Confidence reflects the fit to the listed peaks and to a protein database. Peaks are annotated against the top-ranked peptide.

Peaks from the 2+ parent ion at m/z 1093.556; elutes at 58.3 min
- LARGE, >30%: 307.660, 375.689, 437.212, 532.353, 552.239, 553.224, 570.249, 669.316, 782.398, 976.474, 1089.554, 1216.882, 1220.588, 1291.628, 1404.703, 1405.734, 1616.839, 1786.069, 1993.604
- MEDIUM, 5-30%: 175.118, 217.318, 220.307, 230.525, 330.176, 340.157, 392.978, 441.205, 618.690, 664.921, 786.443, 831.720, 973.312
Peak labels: 175.12: y1 +R, 437.21: y3 +FD, 552.24: y4 +D, 976.47: y8, 1089.55: y9 +L, 1220.59: y10 +M, 1291.63: y11 +A, 1404.70: y12 +L, 441.21: b4, 570.25: b5 +E, 669.32: b6 +V, 782.40: b7 +L, 553.22: b5-NH3
Best candidate: [+26.0157]-TANQEVLLAMLPVLDDFDR (80%)
Observed mass: 2185.097 Da

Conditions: Organism of origin: Flavobacterium johnsoniae UW101. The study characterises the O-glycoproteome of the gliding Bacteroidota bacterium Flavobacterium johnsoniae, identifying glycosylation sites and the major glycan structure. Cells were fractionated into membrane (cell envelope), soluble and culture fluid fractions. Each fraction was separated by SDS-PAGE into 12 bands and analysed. Sample conditions: strain: UW101; material: soluble fraction; extract: SDS-PAGE gel bands, trypsin digest. Cleavage enzyme: trypsin. Measurements were performed with Orbitrap Fusion Lumos as the instrument.